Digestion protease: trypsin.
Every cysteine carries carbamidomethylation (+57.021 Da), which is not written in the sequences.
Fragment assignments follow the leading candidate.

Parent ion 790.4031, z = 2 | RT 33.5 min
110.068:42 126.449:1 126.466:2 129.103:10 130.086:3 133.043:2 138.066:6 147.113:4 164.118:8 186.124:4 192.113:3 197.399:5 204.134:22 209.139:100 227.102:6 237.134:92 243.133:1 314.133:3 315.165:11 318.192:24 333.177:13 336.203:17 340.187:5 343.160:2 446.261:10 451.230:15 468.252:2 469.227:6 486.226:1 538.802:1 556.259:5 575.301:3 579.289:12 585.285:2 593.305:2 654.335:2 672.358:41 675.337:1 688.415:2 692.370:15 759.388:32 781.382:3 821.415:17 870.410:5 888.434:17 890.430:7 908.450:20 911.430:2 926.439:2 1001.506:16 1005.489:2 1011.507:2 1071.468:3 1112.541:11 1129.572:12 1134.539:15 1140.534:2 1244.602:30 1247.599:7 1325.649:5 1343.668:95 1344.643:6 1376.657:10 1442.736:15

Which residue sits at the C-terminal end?
K, lysine.

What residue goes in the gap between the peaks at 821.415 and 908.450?
The gap equals 87.035 and corresponds to serine (S), which has a residue mass of 87.032.

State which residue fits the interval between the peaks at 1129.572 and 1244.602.
The interval measures 115.030 and matches aspartate (D), residue mass 115.027.

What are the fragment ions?
147.113	y1
204.134	y2
333.177	y3
446.261	y4
575.301	y5
672.358	y6
759.388	y7
888.434	y8
1001.506	y9
1129.572	y10
1244.602	y11
1343.668	y12
1442.736	y13
237.134	b2
336.203	b3
451.230	b4
579.289	b5
692.370	b6
821.415	b7
908.450	b8
1134.539	b10
1376.657	b12
129.103	y1-H2O
130.086	y1-NH3
186.124	y2-H2O
315.165	y3-H2O
1112.541	y10-NH3
1325.649	y12-H2O
318.192	b3-H2O
890.430	b8-H2O
209.139	a2
227.102	int(PE)
243.133	int(LE)
314.133	int(ESP)
340.187	int(PEL)
343.160	int(VDQ)
469.227	int(PELE)

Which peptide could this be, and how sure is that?
HVVDQLESPELEGK
Assignment confidence: high

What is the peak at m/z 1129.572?
The peak at m/z 1129.572 comes from y10, that is, the last 10 residues (QLESPELEGK), charge 1+.

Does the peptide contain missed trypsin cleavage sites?
Count: 0.

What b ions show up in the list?
b2, b3, b4, b5, b6, b7, b8, b10 and b12.

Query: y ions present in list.
y1, y2, y3, y4, y5, y6, y7, y8, y9, y10, y11, y12 and y13.